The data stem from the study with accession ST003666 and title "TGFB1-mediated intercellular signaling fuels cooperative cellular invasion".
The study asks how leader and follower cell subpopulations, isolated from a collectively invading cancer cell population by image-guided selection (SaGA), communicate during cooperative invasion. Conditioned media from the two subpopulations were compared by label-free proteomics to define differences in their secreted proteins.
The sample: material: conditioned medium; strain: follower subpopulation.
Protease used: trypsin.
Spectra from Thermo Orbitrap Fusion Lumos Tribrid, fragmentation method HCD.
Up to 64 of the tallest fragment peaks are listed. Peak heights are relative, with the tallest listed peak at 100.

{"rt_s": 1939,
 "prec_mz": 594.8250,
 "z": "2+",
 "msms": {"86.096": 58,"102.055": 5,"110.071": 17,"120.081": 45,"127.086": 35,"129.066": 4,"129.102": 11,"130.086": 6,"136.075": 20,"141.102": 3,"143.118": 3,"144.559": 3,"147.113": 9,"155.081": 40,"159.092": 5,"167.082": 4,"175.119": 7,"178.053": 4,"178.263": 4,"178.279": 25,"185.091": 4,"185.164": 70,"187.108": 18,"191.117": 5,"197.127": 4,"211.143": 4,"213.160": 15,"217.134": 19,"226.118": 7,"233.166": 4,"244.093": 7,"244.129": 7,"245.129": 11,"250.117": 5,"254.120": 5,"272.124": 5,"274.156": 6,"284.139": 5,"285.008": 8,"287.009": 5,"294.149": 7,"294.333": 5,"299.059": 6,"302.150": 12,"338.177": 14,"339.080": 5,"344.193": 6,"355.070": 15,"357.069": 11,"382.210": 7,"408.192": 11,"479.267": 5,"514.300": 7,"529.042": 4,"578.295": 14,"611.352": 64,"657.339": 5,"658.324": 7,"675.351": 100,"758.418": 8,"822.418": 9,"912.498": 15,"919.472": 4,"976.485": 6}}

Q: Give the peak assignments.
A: 147.113 [y1 +K] | 294.149 [y2 +M(ox)] | 408.192 [y3 +N] | 578.295 [y5 +GL] | 675.351 [y6 +P] | 338.177 [y6++] | 822.418 [y7 +F] | 919.472 [y8 +P] | 976.485 [y9 +G] | 213.160 [b2 +LV] | 514.300 [b5 +GPF] | 611.352 [b6 +P] | 129.102 [y1-H2O] | 130.086 [y1-NH3] | 344.193 [y3-CH4SO] | 658.324 [y6-NH3] | 758.418 [y7-CH4SO] | 912.498 [y9-CH4SO] | 185.164 [a2] | 127.086 [int. GP-CO] | 155.081 [int. GP] | 217.134 [int. PF-CO] | 245.129 [int. PF] | 302.150 [int. GPF] | 382.210 [int. PGLN] | 86.096 [imm(L/I)] | 120.081 [imm(F)]

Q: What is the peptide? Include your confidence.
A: LVGPFPGLNM(ox)K (confidence 0.99)

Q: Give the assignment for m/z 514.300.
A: The peak at m/z 514.300 comes from b5, that is, the first 5 residues (LVGPF), charge 1+.

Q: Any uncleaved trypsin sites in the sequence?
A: Missed sites: 0.

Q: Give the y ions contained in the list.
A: y1, y2, y3, y5, y6, y7, y8 and y9.